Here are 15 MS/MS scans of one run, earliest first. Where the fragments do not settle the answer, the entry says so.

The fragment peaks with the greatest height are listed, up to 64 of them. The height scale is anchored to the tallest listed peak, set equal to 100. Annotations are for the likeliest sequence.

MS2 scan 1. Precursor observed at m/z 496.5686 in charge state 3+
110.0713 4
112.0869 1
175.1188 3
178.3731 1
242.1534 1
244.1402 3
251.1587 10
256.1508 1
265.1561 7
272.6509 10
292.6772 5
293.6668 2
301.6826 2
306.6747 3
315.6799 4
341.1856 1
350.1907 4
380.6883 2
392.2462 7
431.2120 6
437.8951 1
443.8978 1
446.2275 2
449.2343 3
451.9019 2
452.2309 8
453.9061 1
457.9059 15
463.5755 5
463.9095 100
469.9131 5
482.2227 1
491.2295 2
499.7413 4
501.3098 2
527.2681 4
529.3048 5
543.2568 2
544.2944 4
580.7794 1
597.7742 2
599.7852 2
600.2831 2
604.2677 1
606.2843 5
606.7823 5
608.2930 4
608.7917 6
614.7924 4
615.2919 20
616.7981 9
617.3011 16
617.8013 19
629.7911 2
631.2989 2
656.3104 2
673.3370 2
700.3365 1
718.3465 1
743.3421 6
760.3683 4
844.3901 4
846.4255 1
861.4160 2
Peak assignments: 175.1188: y(1), 392.2462: b(1), 529.3048: b(2), 265.1561: b(2)(2+), 315.6799: b(3)(2+), 846.4255: b(5), 452.2309: b(6)(2+), 244.1402: y(2)-H3PO4, 544.2944: y(5)-H3PO4, 272.6509: y(5)-H3PO4(2+), 673.3370: y(6)-H3PO4, 760.3683: y(7)-H3PO4, 380.6883: y(7)-H3PO4(2+), 861.4160: y(8)-H3PO4, 431.2120: y(8)-H3PO4(2+), 499.7413: y(9)-H3PO4(2+), 256.1508: b(2)-H2O(2+), 306.6747: b(3)-H2O(2+), 350.1907: b(4)-H2O(2+), 501.3098: a(2), 463.9095: precursor-H3PO4(3+), 110.0713: imm. H, 112.0869: imm. R-NH3
Ranked matches:
* (+304.21)-SHTSEGSRS(+79.97)R: 0.75
* (+304.21)-SHTSEGS(+79.97)RSR: 0.20

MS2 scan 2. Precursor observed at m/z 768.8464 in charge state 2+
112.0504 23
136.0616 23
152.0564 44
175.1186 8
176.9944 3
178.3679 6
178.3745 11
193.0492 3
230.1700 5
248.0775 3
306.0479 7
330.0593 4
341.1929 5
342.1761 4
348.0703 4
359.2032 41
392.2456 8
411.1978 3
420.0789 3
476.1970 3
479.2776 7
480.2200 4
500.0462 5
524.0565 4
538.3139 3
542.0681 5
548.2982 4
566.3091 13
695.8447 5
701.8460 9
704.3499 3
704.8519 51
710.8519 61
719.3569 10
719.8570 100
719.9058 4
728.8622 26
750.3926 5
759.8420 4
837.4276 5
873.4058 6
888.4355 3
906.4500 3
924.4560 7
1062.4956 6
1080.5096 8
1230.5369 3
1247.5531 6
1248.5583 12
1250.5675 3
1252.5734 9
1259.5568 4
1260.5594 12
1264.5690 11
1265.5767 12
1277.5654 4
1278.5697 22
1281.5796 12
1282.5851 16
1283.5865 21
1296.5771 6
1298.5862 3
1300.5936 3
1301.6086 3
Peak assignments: 175.1186: y(1), 359.2032: y(3), 392.2456: b(1), 479.2776: b(2), 566.3091: b(3), 750.3926: b(5), 837.4276: b(6), 924.4560: b(7), 341.1929: y(3)-H2O, 342.1761: y(3)-NH3, 873.4058: y(9)-H3PO4, 548.2982: b(3)-H2O, 906.4500: b(7)-H2O, 1080.5096: b(9)-H3PO4, 538.3139: a(3), 719.8570: precursor-H3PO4(2+), 759.8420: precursor-H2O(2+)
Ranked matches:
* (+304.21)-SSSPSSSSS(+79.97)PSR: 0.95

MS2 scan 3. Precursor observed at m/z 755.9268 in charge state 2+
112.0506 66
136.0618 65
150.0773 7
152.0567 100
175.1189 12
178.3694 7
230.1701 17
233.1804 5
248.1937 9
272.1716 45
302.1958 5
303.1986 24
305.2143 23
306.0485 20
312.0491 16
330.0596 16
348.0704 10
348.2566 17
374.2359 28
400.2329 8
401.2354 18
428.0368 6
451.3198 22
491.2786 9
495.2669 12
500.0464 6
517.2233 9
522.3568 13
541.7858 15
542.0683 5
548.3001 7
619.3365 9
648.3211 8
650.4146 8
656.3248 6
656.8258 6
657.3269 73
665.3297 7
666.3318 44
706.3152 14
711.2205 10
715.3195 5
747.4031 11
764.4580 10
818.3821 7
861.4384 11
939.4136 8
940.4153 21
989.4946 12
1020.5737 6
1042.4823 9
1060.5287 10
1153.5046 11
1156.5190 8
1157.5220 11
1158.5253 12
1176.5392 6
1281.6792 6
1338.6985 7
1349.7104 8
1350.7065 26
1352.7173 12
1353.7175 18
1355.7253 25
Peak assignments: 451.3198: y(1), 522.3568: y(2), 650.4146: y(3), 764.4580: y(4), 1020.5737: y(7), 491.2786: b(2), 548.3001: b(3), 619.3365: b(4), 861.4384: b(6), 989.4946: b(7), 1060.5287: b(8), 305.2143: intact tag
Ranked matches:
* (+304.21)-GEGAQNQAK(+304.21): 0.90

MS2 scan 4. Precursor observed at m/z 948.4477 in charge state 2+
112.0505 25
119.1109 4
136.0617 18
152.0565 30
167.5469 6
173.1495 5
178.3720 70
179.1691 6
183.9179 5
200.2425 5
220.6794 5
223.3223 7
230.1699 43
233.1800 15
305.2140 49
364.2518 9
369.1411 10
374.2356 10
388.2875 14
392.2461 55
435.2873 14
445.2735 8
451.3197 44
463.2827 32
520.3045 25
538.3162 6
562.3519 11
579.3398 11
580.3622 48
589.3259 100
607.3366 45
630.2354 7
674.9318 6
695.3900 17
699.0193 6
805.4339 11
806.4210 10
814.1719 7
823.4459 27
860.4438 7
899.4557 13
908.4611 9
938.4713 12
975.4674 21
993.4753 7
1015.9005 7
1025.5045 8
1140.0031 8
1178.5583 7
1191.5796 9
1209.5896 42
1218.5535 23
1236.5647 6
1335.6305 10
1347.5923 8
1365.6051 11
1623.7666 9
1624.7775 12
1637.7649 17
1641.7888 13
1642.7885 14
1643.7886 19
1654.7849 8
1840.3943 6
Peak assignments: 451.3197: y(1), 580.3622: y(2), 695.3900: y(3), 823.4459: y(4), 938.4713: y(5), 1025.5045: y(6), 1209.5896: y(8), 392.2461: b(1), 463.2827: b(2), 520.3045: b(3), 562.3519: y(2)-H2O, 805.4339: y(4)-H2O, 806.4210: y(4)-NH3, 1191.5796: y(8)-H2O, 1335.6305: y(10)-H3PO4, 445.2735: b(2)-H2O, 589.3259: b(4)-H3PO4, 860.4438: b(7)-H3PO4, 975.4674: b(8)-H3PO4, 1218.5535: b(10)-H3PO4, 1347.5923: b(11)-H3PO4, 364.2518: a(1), 435.2873: a(2), 899.4557: precursor-H3PO4(2+), 630.2354: internal PSSDQD, 305.2140: intact tag
Ranked matches:
* (+304.21)-SAGS(+79.97)PSSDQDEK(+304.21): 0.75
* (+304.21)-SAGSPS(+79.97)SDQDEK(+304.21): 0.25

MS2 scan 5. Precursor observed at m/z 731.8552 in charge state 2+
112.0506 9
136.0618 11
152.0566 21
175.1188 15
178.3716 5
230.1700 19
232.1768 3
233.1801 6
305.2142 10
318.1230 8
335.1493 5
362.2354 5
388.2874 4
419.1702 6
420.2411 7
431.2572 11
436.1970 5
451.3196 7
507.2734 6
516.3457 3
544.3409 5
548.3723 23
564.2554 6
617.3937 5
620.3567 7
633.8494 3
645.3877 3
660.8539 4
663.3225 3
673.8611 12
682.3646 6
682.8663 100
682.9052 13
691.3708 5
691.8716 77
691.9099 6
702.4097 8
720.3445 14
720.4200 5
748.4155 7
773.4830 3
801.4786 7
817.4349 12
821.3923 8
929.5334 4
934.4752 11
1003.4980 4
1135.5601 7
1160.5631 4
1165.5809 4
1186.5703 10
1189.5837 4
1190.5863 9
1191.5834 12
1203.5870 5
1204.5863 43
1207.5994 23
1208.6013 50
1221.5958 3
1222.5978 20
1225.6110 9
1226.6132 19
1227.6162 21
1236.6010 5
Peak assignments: 175.1188: y(1), 335.1493: y(2), 436.1970: y(3), 564.2554: y(4), 663.3225: y(5), 720.3445: y(6), 821.3923: y(7), 934.4752: y(8), 362.2354: b(1), 318.1230: y(2)-NH3, 419.1702: y(3)-NH3, 1003.4980: y(9)-H3PO4, 431.2572: b(2)-H3PO4, 544.3409: b(3)-H3PO4, 645.3877: b(4)-H3PO4, 702.4097: b(5)-H3PO4, 801.4786: b(6)-H3PO4, 929.5334: b(7)-H3PO4, 682.8663: precursor-H3PO4(2+), 305.2142: intact tag
Ranked matches:
* (+304.21)-GS(+79.97)LTGVQTC(+57.02)R: 0.99

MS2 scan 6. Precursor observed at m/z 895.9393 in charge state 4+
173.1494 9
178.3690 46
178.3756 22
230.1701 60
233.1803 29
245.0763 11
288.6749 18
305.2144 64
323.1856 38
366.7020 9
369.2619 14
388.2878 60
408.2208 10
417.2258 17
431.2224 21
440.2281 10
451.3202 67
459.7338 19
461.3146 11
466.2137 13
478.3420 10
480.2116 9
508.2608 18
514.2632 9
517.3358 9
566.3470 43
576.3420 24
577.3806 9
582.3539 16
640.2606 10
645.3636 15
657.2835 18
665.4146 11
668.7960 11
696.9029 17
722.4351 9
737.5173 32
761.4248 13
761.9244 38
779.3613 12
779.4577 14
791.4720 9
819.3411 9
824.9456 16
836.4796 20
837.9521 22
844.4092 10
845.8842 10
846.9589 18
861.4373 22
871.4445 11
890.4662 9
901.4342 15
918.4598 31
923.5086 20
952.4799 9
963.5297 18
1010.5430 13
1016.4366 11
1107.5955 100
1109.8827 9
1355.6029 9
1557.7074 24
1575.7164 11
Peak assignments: 451.3202: y(1), 566.3470: y(2), 665.4146: y(3), 722.4351: y(4), 779.4577: y(5), 836.4796: y(6), 923.5086: y(7), 1010.5430: y(8), 1107.5955: y(9), 963.5297: y(15)(2+), 461.3146: b(1), 576.3420: b(2), 288.6749: b(2)(2+), 480.2116: b(5)(2+), 1016.4366: b(6), 645.3636: b(3)-H3PO4, 323.1856: b(3)-H3PO4(2+), 366.7020: b(4)-H3PO4(2+), 861.4373: b(5)-H3PO4, 431.2224: b(5)-H3PO4(2+), 918.4598: b(6)-H3PO4, 459.7338: b(6)-H3PO4(2+), 508.2608: b(7)-H3PO4(2+), 668.7960: b(10)-H2O(2+), 1557.7074: b(13)-H3PO4, 779.3613: b(13)-H3PO4(2+), 819.3411: b(13)-H2O(2+), 871.4445: precursor-H3PO4(4+), 305.2144: intact tag
Ranked matches:
* (+304.21)-RDS(+79.97)SEGPPGSEGDGGGQSK(+304.21)PSSGGGVDK(+304.21): 0.95

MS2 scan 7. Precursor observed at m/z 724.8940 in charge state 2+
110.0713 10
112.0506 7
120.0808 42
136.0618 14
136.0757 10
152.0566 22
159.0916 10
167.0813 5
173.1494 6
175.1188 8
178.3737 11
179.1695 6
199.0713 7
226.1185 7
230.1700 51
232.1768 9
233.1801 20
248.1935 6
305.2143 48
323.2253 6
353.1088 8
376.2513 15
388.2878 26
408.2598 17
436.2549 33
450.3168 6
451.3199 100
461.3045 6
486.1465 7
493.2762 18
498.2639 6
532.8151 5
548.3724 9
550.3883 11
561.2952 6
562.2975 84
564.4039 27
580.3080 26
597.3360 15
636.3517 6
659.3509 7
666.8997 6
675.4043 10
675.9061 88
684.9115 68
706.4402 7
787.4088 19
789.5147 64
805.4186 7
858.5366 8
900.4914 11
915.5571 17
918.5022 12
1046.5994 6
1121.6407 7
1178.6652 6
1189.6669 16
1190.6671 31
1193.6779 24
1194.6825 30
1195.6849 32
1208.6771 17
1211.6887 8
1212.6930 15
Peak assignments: 451.3199: y(1), 564.4039: y(2), 789.5147: y(4), 436.2549: b(1), 493.2762: b(2), 858.5366: y(5)-H3PO4, 915.5571: y(6)-H3PO4, 498.2639: y(6)-H2O(2+), 562.2975: b(3)-H3PO4, 659.3509: b(4)-H3PO4, 787.4088: b(5)-H3PO4, 900.4914: b(6)-H3PO4, 408.2598: a(1), 675.9061: precursor-H3PO4(2+), 305.2143: intact tag
Ranked matches:
* (+304.21)-MGS(+79.97)PQLK(+304.21): 0.99

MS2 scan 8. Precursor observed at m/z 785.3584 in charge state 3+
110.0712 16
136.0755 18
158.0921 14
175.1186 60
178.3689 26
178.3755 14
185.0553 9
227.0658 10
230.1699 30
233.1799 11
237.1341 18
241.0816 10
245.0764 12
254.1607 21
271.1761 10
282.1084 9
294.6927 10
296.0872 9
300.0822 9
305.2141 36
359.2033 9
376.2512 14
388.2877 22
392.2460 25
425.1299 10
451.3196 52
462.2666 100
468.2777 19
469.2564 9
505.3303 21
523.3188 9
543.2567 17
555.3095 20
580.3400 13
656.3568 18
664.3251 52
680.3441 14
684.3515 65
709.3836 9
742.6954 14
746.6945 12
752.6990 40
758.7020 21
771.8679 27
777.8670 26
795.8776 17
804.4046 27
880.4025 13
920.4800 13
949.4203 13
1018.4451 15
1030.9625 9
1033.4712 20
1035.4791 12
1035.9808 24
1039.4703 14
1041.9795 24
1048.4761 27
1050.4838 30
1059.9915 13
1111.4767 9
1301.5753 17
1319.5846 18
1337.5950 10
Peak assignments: 175.1186: y(1), 462.2666: y(4), 664.3251: y(6), 880.4025: y(8), 468.2777: b(1), 555.3095: b(2), 684.3515: b(3), 469.2564: b(5)(2+), 158.0921: y(1)-NH3, 271.1761: y(2)-NH3, 949.4203: y(9)-H3PO4, 1319.5846: y(12)-H3PO4, 920.4800: b(5)-NH3, 656.3568: a(3), 752.6990: precursor-H3PO4(3+), 136.0755: imm. Y, 305.2141: intact tag
Ranked matches:
* (+304.21)-YSEPRPWSS(+79.97)TDSDSSLR: 0.90
* (+304.21)-YSEPRPWS(+79.97)STDSDSSLR: 0.10

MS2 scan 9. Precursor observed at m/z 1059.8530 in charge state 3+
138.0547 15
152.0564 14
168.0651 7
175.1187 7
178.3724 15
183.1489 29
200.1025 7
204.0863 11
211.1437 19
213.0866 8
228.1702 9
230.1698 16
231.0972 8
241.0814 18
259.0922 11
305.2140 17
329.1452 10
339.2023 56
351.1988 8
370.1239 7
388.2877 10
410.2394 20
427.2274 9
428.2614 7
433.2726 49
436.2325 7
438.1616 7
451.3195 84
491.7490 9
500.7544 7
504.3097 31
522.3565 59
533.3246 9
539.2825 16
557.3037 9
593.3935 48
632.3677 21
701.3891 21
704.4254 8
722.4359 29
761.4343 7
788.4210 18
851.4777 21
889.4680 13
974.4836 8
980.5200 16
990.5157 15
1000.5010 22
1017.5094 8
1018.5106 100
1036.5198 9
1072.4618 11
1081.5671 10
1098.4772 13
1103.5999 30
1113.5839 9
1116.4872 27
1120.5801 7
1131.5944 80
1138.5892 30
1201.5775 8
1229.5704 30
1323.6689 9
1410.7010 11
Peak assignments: 451.3195: y(1), 522.3565: y(2), 593.3935: y(3), 722.4359: y(4), 851.4777: y(5), 980.5200: y(6), 1081.5671: y(7), 1138.5892: y(8), 1323.6689: y(10), 1410.7010: y(11), 433.2726: b(1), 504.3097: b(2), 632.3677: b(3), 1116.4872: b(7), 1229.5704: b(8), 704.4254: y(4)-H2O, 1120.5801: y(8)-H2O, 701.3891: b(4)-H3PO4, 788.4210: b(5)-H3PO4, 889.4680: b(6)-H3PO4, 1018.5106: b(7)-H3PO4, 1098.4772: b(7)-H2O, 1131.5944: b(8)-H3PO4, 1201.5775: a(8), 183.1489: internal IP-CO, 200.1025: internal AQ, 211.1437: internal IP, 213.0866: internal TE-H2O, 231.0972: internal TE, 241.0814: internal EE-H2O, 259.0922: internal EE, 329.1452: internal QAE, 339.2023: internal PLQ, 410.2394: internal PLQA, 539.2825: internal PLQAE, 305.2140: intact tag
Ranked matches:
* (+304.21)-QAQS(+79.97)STEIPLQAESGQGTEEEAAK(+304.21): 0.90
* (+304.21)-QAQSS(+79.97)TEIPLQAESGQGTEEEAAK(+304.21): 0.05

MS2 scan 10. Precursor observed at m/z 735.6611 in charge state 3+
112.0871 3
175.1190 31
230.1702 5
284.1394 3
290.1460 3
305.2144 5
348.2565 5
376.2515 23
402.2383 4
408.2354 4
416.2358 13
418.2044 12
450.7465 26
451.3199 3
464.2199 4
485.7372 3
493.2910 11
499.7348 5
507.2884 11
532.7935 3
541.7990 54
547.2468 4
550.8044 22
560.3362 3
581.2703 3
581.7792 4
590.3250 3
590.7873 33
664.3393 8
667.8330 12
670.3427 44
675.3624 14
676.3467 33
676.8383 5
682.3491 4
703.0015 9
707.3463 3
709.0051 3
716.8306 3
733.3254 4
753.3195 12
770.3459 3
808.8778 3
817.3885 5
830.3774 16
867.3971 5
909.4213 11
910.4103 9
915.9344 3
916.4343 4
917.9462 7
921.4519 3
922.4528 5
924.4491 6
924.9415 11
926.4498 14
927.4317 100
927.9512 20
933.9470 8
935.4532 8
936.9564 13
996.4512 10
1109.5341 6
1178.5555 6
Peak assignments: 175.1190: y(1), 290.1460: y(2), 418.2044: y(3), 547.2468: y(4), 733.3254: y(5), 830.3774: y(6), 927.4317: y(7), 464.2199: y(7)(2+), 376.2515: b(1), 560.3362: b(3), 675.3624: b(4), 416.2358: b(5)(2+), 499.7348: b(6)(2+), 909.4213: y(7)-H2O, 910.4103: y(7)-NH3, 996.4512: y(8)-H3PO4, 1109.5341: y(9)-H3PO4, 450.7465: b(6)-H3PO4(2+), 507.2884: b(7)-H3PO4(2+), 590.7873: b(8)-H3PO4(2+), 348.2565: a(1), 703.0015: precursor-H3PO4(3+), 284.1394: internal PW, 753.3195: internal PPWEQD, 112.0871: imm. R-NH3, 305.2144: intact tag
Ranked matches:
* (+304.21)-APSDRS(+79.97)LS(+79.97)PPWEQDR: 0.99

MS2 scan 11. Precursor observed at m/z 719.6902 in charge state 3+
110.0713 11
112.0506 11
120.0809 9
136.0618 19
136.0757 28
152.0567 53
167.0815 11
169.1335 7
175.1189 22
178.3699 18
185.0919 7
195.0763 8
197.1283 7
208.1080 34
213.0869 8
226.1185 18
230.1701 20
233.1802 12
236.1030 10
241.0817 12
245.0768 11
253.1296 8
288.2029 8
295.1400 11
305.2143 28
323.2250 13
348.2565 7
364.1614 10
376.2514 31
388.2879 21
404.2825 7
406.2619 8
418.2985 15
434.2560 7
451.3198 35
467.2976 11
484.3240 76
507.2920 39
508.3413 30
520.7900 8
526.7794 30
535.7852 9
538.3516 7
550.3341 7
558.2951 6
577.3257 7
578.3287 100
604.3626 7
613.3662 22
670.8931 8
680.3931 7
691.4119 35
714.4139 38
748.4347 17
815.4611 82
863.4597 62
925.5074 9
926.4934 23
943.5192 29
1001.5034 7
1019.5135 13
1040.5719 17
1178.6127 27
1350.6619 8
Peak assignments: 175.1189: y(1), 288.2029: y(2), 484.3240: y(4), 613.3662: y(5), 714.4139: y(6), 815.4611: y(7), 943.5192: y(8), 1040.5719: y(9), 520.7900: y(9)(2+), 376.2514: b(1), 507.2920: b(2), 578.3287: b(3), 691.4119: b(4), 748.4347: b(5), 863.4597: b(6), 467.2976: y(4)-NH3, 925.5074: y(8)-H2O, 926.4934: y(8)-NH3, 1019.5135: b(8)-H3PO4, 348.2565: a(1), 550.3341: a(3), 169.1335: internal PV-CO, 197.1283: internal PV, 226.1185: internal PQ, 305.2143: intact tag
Ranked matches:
* (+304.21)-AMALGDSS(+79.97)PQTTEPVLR: 0.80
* (+304.21)-AMALGDS(+79.97)SPQTTEPVLR: 0.15

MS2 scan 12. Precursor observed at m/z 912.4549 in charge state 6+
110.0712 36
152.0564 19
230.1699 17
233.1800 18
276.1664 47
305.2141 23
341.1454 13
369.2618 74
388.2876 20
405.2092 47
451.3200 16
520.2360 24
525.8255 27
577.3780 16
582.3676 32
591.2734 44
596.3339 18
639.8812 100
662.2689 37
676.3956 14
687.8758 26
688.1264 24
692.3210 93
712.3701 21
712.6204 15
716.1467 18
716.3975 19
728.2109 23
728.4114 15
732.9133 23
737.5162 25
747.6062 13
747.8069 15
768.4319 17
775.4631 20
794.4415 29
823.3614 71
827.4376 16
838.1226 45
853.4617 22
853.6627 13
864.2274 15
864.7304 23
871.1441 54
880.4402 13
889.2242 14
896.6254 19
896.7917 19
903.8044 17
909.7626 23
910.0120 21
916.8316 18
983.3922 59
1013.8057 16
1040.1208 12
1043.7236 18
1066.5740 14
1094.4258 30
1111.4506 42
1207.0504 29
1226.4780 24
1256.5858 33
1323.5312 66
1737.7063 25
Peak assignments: 276.1664: y(2), 405.2092: y(3), 520.2360: y(4), 591.2734: y(5), 692.3210: y(6), 823.3614: y(7), 983.3922: y(8), 1111.4506: y(9), 1226.4780: y(10), 1323.5312: y(11), 662.2689: y(11)(2+), 1737.7063: y(15), 1207.0504: y(18)(2+), 1256.5858: y(19)(2+), 737.5162: b(1), 369.2618: b(1)(2+), 525.8255: b(4)(2+), 582.3676: b(5)(2+), 1094.4258: y(9)-NH3, 341.1454: internal PDQ, 676.3956: internal NK(+304.21)E, 775.4631: internal VNK(+304.21)E, 110.0712: imm. H, 305.2141: intact tag
Ranked matches:
* (+304.21)-K(+304.21)PSELNGEAS(+79.97)K(+304.21)SQEMVHLVNK(+304.21)EPSETPDQC(+57.02)MTADETR: 0.45
* (+304.21)-K(+304.21)PSELNGEASK(+304.21)S(+79.97)QEMVHLVNK(+304.21)EPSETPDQC(+57.02)MTADETR: 0.40

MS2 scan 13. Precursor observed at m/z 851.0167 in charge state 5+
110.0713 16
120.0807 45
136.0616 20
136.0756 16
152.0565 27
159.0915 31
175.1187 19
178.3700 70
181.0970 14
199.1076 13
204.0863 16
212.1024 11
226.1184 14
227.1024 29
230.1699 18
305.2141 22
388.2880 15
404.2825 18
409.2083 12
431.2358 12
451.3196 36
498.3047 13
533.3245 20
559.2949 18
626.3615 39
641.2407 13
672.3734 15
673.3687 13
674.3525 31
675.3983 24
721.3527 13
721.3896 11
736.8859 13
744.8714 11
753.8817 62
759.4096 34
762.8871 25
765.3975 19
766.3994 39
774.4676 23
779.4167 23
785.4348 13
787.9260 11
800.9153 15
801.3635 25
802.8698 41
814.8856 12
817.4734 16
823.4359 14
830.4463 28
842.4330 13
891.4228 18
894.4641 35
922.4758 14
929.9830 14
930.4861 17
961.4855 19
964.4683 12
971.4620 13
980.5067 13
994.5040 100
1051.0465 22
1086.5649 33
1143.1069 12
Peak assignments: 175.1187: y(1), 431.2358: y(3), 559.2949: y(4), 672.3734: y(5), 759.4096: y(6), 830.4463: y(7), 961.4855: y(8), 801.3635: y(14)(2+), 964.4683: b(6), 674.3525: b(9)(2+), 779.4167: b(11)(2+), 894.4641: b(13)(2+), 929.9830: b(14)(2+), 994.5040: b(15)(2+), 1051.0465: b(16)(2+), 1086.5649: b(17)(2+), 1143.1069: b(18)(2+), 641.2407: internal PPEDSD, 159.0915: imm. W, 305.2141: intact tag, 930.4861: b(14)(2+) 13C
Ranked matches:
* (+304.21)-SEAWADNRLPLTEAELALIAT(+79.97)PPEDSDMASLQQQR: 0.70
* (+304.21)-SEAWADNRLPLTEAELALIATPPEDS(+79.97)DMASLQQQR: 0.30

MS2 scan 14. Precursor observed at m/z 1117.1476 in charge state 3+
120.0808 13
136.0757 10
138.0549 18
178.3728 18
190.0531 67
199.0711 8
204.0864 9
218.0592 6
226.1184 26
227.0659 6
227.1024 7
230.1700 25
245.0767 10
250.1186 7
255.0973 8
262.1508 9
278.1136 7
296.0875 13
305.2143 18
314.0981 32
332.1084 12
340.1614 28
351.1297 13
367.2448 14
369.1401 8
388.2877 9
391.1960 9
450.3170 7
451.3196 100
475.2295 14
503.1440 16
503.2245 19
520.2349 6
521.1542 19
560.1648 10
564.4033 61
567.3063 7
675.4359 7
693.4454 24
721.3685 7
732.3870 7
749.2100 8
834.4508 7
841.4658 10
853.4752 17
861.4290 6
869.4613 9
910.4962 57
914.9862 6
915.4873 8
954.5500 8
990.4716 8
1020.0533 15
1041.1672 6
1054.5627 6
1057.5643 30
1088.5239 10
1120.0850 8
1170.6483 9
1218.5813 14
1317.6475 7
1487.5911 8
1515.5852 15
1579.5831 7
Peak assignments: 451.3196: y(1), 564.4033: y(2), 693.4454: y(3), 853.4752: y(4), 910.4962: y(5), 1057.5643: y(6), 1170.6483: y(7), 914.9862: y(12)(2+), 1020.0533: y(14)(2+), 190.0531: b(1), 521.1542: b(4), 675.4359: y(3)-H2O, 1054.5627: y(15)-H3PO4(2+), 1120.0850: y(16)-H3PO4(2+), 255.0973: b(2)-CH4SO, 503.1440: b(4)-H2O, 749.2100: b(6)-H2O, 1579.5831: b(13)-H3PO4, 218.0592: internal GC(+57.02), 226.1184: internal PQ, 227.0659: internal ED-H2O, 245.0767: internal ED, 250.1186: internal NY-CO, 278.1136: internal NY, 314.0981: internal EDS-H2O, 332.1084: internal EDS, 340.1614: internal PQN, 367.2448: internal PLR, 391.1960: internal NYL, 503.2245: internal PQNY, 120.0808: imm. F, 136.0757: imm. Y, 305.2143: intact tag, 915.4873: y(12)(2+) 13C
Ranked matches:
* (+42.01)-M(+15.99)EDSMDMDMS(+79.97)PLRPQNYLFGC(+57.02)ELK(+304.21): 0.99

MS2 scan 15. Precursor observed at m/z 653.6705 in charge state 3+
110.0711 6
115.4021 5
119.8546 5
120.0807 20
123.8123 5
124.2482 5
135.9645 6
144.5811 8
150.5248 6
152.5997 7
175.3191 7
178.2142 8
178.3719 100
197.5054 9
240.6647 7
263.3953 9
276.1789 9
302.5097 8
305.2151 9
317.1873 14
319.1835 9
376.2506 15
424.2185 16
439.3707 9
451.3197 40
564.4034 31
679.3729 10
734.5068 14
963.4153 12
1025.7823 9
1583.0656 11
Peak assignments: 451.3197: y(1), 564.4034: y(2), 734.5068: y(4), 376.2506: b(1), 963.4153: b(6), 679.3729: b(4)-H3PO4, 120.0807: imm. F, 305.2151: intact tag
Ranked matches:
* (+304.21)-ASS(+79.97)FADMMGILK(+304.21): 0.55
* (+304.21)-AS(+79.97)SFADMMGILK(+304.21): 0.40

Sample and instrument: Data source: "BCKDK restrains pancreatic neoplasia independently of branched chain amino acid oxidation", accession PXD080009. Sample origin: Mus musculus. Mouse pancreas tissue from a KRAS G12D PanIN model was analysed to study the role of BCKDK and BCKDH complex loss in pancreatic neoplasia. Phosphopeptides were enriched and quantified with TMT 16-plex labelling. Conditions of this sample: material: pancreas tissue; extract: phosphopeptide enrichment (Fe-NTA). Cleaved with trypsin. MS2 spectra: HCD, acquired on Orbitrap Fusion Lumos.